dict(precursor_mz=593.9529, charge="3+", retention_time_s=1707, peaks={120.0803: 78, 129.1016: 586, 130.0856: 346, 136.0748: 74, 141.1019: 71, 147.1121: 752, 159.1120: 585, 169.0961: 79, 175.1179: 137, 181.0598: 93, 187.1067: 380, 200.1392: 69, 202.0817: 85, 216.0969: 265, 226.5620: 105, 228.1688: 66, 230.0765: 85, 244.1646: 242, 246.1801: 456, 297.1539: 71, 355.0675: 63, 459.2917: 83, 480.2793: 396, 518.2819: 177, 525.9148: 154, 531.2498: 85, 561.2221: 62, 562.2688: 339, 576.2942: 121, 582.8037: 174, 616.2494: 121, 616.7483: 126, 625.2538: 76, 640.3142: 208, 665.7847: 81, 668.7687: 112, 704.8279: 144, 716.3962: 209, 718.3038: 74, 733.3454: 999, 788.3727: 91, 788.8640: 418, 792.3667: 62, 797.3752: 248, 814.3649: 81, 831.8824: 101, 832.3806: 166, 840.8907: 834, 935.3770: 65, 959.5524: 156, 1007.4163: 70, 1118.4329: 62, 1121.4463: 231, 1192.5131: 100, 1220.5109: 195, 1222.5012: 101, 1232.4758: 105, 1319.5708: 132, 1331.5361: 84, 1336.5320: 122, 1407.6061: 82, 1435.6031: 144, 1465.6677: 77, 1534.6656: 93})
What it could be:
1. VSQGEDEYRGAENVVK [0.99]
Mods: none
Precursor error: -3.7 ppm
Intensity explained: 67%
Cleavages seen: 13 of 15
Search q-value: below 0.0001
Species: Fervidobacterium pennivorans
Neutral mass: 1778.837 Da
Termini: one end was not made by the enzyme
Order not shown by the fragments: Y8-R9, G10-A11
Annotation:
ion	m/z
y1-H2O	129.1016
y1-NH3	130.0856
imm. Y	136.0748
y1	147.1121
a2	159.1120
b2-H2O	169.0961
b2	187.1067
internal SQ	216.0969
y2-H2O	228.1688
y2	246.1801
b3-H2O	297.1539
y4	459.2917
y9^2	518.2819
y10^2	582.8037
b6	616.2494
y11^2	640.3142
y12^2	704.8279
y7	716.3962
b13^2	718.3038
y13^2	733.3454
y14-H2O^2	788.3727
y14-NH3^2	788.8640
y14^2	797.3752
y15-H2O^2	831.8824
y15-NH3^2	832.3806
y15^2	840.8907
b11	1192.5131
a13	1407.6061
b13	1435.6031
y13	1465.6677
b14	1534.6656

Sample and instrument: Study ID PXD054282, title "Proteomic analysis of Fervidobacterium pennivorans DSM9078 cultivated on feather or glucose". The sample was sourced from Fervidobacterium pennivorans DSM 9078. Conditions of this sample: strain: DSM 9078; genome: CP003260. Digestion: trypsin. Recorded on Orbitrap Exploris 480.